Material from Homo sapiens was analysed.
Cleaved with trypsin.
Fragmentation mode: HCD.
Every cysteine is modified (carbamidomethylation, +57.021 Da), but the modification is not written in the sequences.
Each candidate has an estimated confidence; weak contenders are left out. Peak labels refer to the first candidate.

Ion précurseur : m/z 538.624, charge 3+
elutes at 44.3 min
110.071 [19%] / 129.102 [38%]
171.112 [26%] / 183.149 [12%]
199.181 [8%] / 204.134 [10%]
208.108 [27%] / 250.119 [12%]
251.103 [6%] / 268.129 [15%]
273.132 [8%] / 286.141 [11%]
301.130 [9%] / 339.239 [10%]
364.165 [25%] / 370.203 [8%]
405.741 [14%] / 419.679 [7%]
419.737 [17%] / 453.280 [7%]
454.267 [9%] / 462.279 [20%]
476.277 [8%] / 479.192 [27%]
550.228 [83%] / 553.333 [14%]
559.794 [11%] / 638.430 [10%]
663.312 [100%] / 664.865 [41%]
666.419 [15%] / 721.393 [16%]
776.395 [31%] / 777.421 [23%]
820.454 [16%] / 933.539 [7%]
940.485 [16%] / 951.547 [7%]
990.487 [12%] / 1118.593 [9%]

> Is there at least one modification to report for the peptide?
Reportable modification: yes; acetylation on the N-terminus.

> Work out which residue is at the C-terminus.
Lysine (K).

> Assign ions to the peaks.
y2 = 204.134, y3 = 364.165, y4 = 479.192, y5 = 550.228, y6 = 663.312, y7 = 776.395, y9 = 990.487, y10 = 1118.593, y10 2+ = 559.794, y12 2+ = 664.865, b2 = 286.141, b6 2+ = 370.203, b7 2+ = 419.737, b8 = 951.547, b8 2+ = 476.277, y1-H2O = 129.102, b2-H2O = 268.129, b6-H2O = 721.393, b7-H2O = 820.454, b8-H2O = 933.539, int(KPL) = 339.239, int(PLKD) = 454.267, int(PLKDV) = 553.333, int(PLKDVI) = 666.419

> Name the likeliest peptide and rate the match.
(ac)-DKPLKDVIIADCGK
P(correct): 99%

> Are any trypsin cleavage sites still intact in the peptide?
1 (after K5).

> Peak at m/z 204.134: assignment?
Identity of m/z 204.134: y2 - the last 2 residues (GK), charge 1+.

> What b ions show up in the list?
b2, b6, b7 and b8.

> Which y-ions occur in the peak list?
y2, y3, y4, y5, y6, y7, y9, y10 and y12.